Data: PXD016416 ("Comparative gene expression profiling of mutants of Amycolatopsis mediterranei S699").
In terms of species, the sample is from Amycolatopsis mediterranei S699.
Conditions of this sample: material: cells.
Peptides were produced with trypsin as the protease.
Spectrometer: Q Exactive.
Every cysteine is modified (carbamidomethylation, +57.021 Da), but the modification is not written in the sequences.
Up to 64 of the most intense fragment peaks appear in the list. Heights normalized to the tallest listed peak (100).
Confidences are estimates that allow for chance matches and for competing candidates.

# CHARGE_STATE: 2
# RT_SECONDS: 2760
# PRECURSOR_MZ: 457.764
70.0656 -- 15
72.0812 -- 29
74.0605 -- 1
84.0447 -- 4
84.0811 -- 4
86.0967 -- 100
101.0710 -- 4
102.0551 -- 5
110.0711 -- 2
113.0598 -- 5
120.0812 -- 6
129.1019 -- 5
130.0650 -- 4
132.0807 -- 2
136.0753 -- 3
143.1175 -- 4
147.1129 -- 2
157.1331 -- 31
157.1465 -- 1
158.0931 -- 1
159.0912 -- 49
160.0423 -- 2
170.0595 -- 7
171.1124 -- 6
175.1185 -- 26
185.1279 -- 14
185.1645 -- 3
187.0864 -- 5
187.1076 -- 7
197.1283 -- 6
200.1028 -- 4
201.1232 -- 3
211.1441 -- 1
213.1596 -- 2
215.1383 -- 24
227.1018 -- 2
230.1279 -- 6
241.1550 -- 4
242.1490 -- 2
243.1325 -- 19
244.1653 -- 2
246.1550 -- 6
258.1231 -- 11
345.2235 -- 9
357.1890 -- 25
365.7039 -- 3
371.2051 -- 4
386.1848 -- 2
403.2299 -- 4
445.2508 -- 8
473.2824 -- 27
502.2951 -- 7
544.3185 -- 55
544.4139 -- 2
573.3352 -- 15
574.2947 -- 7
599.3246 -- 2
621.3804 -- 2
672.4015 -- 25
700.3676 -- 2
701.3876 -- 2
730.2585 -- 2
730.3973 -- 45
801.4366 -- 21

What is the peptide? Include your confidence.
LAWAQVAR, 99%

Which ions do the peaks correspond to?
mz,ion
72.0812,imm V
84.0447,imm Q-NH3
86.0967,imm L/I
101.0710,imm Q
143.1175,VA-CO internal
157.1331,a2
158.0931,y1-NH3
159.0912,imm W
171.1124,VA internal
175.1185,y1
185.1279,b2
200.1028,AQ internal
230.1279,AW-CO internal
246.1550,y2
258.1231,AW internal
345.2235,y3
357.1890,y6-NH3 2+
365.7039,y6 2+
371.2051,b3
473.2824,y4
544.3185,y5
730.3973,y6
801.4366,y7

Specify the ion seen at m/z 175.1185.
The identity of the m/z 175.1185 peak is y1: the last residue (R), charge 1+.

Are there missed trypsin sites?
None.

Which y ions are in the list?
y1, y2, y3, y4, y5, y6 and y7.